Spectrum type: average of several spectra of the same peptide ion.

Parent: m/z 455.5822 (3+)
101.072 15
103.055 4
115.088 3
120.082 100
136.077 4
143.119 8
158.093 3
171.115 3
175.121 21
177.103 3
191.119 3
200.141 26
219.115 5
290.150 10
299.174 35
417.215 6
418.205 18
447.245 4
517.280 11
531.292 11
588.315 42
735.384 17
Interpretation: [Carbamidomethyl]-AVAFALFGLQDR (secure)
Modifications: carbamidomethylation on the N-terminus | Calculated monoisotopic mass: 1363.7248 Da | Bond coverage: 8 of 11 | From protein: Large ribosomal subunit assembly factor BipA (bipA, P0DTT0) | Protein positions: 496-507 | Order taken from the database: A1-A3, F4-A5
Peak labels: a1 (101.07), immonium F (120.08), int. VA-CO (143.12), y1-NH3 (158.09), int. VA (171.12), y1 (175.12), int. AF-CO (191.12), a2 (200.14), int. AF (219.12), y2 (290.15), b3 (299.17), y3 (418.21), b5 (517.28), y4 (531.29), y5 (588.32), y6 (735.38)

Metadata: The sample comes from Escherichia coli. Precursors were fragmented using HCD.